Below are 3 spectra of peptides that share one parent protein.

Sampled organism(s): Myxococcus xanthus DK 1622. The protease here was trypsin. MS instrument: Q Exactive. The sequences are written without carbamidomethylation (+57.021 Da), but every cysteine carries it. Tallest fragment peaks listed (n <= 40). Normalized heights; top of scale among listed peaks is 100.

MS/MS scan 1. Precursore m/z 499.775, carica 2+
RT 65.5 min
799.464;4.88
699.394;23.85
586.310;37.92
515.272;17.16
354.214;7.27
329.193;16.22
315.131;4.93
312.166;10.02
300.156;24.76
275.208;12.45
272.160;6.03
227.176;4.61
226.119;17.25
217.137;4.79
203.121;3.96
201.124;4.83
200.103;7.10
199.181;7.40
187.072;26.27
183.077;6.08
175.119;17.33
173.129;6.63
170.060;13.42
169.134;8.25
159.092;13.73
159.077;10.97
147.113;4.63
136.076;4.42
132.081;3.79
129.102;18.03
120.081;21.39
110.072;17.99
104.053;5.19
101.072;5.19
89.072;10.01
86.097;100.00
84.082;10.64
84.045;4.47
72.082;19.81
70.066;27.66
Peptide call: DALLAWPGR
Match confidence: almost certain
Peaks accounted for: 175.119 is y1; 329.193 is y3; 515.272 is y4; 586.310 is y5; 699.394 is y6; 187.072 is b2; 300.156 is b3; 312.166 is y3-17; 159.077 is a2; 272.160 is a3; 199.181 is LL-28 internal; 227.176 is LL internal; 70.066 is immonium P; 86.097 is immonium L/I; 159.092 is immonium W

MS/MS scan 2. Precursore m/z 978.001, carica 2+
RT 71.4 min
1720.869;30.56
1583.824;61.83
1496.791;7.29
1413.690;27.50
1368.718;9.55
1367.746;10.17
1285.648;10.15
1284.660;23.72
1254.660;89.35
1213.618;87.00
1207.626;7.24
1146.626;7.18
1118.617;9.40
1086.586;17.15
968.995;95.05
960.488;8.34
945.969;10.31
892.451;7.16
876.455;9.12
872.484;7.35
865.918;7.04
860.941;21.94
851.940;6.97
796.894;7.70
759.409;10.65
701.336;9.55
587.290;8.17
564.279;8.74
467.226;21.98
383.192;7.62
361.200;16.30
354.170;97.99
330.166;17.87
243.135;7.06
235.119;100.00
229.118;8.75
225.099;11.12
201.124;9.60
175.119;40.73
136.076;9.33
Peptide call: HPHSELPAPLFAAPEWR
Match confidence: almost certain
Peaks accounted for: 175.119 is y1; 361.200 is y2; 587.290 is y4; 1086.586 is y9; 1254.660 is y11; 1367.746 is y12; 1496.791 is y13; 1583.824 is y14; 1720.869 is y15; 860.941 is y15(2+); 235.119 is b2; 701.336 is b6; 1368.718 is b13; 851.940 is y15-18(2+); 354.170 is b3-18; 968.995 is prec-18(2+); 225.099 is HS internal; 243.135 is EL internal; 330.166 is SEL internal; 467.226 is HSEL internal; 564.279 is PHSEL internal

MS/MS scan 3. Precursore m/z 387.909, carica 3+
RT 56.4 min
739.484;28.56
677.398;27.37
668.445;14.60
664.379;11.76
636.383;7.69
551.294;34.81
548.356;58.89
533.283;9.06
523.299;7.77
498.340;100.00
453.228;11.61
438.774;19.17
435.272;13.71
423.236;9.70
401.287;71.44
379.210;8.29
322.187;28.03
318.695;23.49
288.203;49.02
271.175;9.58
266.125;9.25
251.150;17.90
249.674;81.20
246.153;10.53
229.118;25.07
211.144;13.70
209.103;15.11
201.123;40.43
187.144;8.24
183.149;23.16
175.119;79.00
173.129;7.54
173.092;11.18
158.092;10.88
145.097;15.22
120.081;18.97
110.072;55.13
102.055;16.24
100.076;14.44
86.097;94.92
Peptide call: ATLHAGLPLLR
Match confidence: almost certain
Peaks accounted for: 175.119 is y1; 288.203 is y2; 401.287 is y3; 498.340 is y4; 249.674 is y4(2+); 668.445 is y6; 739.484 is y7; 438.774 is y8(2+); 173.092 is b2; 423.236 is b4; 551.294 is b6; 664.379 is b7; 158.092 is y1-17; 271.175 is y2-17; 533.283 is b6-18; 145.097 is a2; 523.299 is a6; 636.383 is a7; 183.149 is LP-28 internal; 209.103 is HA internal; 211.144 is LP internal; 251.150 is LH internal; 266.125 is HAG internal; 322.187 is LHA internal; 379.210 is LHAG internal; 86.097 is immonium L/I; 110.072 is immonium H

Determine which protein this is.
Uncharacterized protein (MXAN_5175, Q1D1Z5).

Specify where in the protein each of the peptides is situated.
HPHSELPAPLFAAPEWR (427-443), ATLHAGLPLLR (509-519), DALLAWPGR (654-662).

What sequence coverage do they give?
37 of 713 residues covered (5%).